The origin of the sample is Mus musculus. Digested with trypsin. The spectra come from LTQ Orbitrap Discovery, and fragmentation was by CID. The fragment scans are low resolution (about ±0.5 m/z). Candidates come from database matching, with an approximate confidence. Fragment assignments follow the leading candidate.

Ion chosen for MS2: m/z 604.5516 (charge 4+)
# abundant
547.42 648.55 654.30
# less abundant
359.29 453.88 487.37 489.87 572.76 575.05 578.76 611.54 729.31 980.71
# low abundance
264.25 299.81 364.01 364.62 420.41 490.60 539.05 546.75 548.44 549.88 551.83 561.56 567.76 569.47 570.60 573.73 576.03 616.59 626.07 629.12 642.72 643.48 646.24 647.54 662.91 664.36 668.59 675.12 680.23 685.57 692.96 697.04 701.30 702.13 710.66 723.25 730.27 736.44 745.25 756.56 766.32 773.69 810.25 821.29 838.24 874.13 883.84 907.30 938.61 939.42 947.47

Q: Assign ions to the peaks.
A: [(359.29, "y3+"), (487.37, "y4+"), (616.59, "y5+"), (489.87, "y8++"), (547.42, "y9++"), (611.54, "y10++"), (680.23, "y11++"), (453.88, "y11+++"), (578.76, "y14+++"), (980.71, "y16++"), (654.30, "y16+++"), (697.04, "y17+++"), (729.31, "y18+++"), (664.36, "b6-H2O+")]

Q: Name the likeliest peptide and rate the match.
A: ETPKPEFNNHKDYAQEKPSR
Confidence in the match: confident
Alternatives: none close

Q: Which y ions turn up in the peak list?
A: y3, y4, y5, y8, y9, y10, y11, y14, y16, y17 and y18.

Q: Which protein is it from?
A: Ryanodine receptor 2 (Ryr2, E9Q401), residues 1364 to 1383.

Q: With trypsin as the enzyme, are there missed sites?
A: 1, on the C-terminal side of K11.

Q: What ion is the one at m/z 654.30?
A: m/z 654.30: y16+++, the last 16 residues (PEFNNHKDYAQEKPSR), charge 3+.